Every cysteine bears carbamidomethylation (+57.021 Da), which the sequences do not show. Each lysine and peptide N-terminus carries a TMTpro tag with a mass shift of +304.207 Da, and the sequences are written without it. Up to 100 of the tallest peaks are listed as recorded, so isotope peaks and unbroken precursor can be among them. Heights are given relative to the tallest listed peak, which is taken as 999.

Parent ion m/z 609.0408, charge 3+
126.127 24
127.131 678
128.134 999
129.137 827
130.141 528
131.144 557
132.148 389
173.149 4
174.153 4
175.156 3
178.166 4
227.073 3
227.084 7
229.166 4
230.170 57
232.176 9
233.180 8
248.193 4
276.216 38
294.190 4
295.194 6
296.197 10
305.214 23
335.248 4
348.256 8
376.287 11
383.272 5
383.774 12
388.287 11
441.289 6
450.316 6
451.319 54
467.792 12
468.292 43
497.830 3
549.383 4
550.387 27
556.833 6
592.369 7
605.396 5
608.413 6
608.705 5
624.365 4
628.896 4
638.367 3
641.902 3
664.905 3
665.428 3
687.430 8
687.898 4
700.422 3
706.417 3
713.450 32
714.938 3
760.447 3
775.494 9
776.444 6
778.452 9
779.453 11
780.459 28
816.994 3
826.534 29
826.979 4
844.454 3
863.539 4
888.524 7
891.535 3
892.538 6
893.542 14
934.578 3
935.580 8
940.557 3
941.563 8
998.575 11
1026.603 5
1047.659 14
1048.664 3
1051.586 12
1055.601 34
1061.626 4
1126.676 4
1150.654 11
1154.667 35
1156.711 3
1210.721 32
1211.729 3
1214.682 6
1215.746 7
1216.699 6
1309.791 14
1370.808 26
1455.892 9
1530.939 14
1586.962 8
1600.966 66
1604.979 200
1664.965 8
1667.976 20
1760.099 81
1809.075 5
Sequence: M[Oxidation]KDIYVK
ID confidence: 90%
Close rivals: -
PTMs: oxidation on M1
Molecular formula: C65[13C]21H144N12[15N]6O21S
Precursor error: +0.3 ppm
Explained intensity: 79%
Backbone bonds with an ion: 6 of 6
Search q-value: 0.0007
Precursor neutral mass: 1824.101 Da
Order taken from the database: none
Assigned peaks: 451.319 = y1+ | 550.387 = y2+ | 713.450 = y3+ | 826.534 = y4+ | 941.563 = y5+ | 687.430 = y6++ | 556.833 = b4++ | 638.367 = b5++ | 687.898 = b6++ | 935.580 = b3-CH4SO+ | 1048.664 = b4-CH4SO+ | 1211.729 = b5-CH4SO+ | 305.214 = tag ion | 126.127 = tag reporter | 127.131 = tag reporter | 128.134 = tag reporter | 129.137 = tag reporter | 130.141 = tag reporter | 131.144 = tag reporter | 132.148 = tag reporter

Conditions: The proteins were cleaved with trypsin. Analysis was carried out on Orbitrap Exploris 480. Fragment peaks have been charge-reduced to 1+ wherever their charge could be determined.